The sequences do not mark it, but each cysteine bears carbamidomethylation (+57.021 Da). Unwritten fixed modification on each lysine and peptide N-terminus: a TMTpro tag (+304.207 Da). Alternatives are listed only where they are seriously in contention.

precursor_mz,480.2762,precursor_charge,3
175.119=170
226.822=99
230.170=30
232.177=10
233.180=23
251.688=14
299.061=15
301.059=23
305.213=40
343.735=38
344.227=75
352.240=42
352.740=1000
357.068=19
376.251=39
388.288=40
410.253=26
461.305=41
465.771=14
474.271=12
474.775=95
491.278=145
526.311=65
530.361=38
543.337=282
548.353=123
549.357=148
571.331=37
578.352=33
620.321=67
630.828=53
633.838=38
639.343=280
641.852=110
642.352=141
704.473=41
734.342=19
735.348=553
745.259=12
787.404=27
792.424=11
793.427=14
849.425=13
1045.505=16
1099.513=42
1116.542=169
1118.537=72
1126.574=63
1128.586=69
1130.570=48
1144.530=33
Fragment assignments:
* 175.12 = y1
* 704.47 = y3
* 352.74 = y3++
* 410.25 = y4++
* 474.78 = y5++
* 376.25 = b1
* 491.28 = b2
* 620.32 = b3
* 735.35 = b4
* 344.23 = y3-NH3++
* 465.77 = y5-H2O++
* 474.27 = parent-H2O+++
* 530.36 = int. PK
* 305.21 = tag ion
Assignment: ADEDPKR - 0.98
PTMs: only the fixed ones
Elemental formula: C49[13C]14H105N13[15N]4O20
Error: -0.4 ppm
Share of listed intensity explained: 50%
Bond coverage: 5 of 6
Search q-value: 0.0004
Taxon: Bdellovibrio bacteriovorus
Neutral mass: 1437.807 Da

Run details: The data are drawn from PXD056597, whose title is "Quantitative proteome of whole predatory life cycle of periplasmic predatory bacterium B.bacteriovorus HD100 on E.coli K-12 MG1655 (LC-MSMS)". Species of origin: Bdellovibrio bacteriovorus HD100. The sample: strain: HD100 and K-12 MG1655; material: cell pellet; genotype: wild type; medium: Ca/HEPES buffer. Cleavage enzyme: trypsin. Instrument used: Orbitrap Fusion Lumos.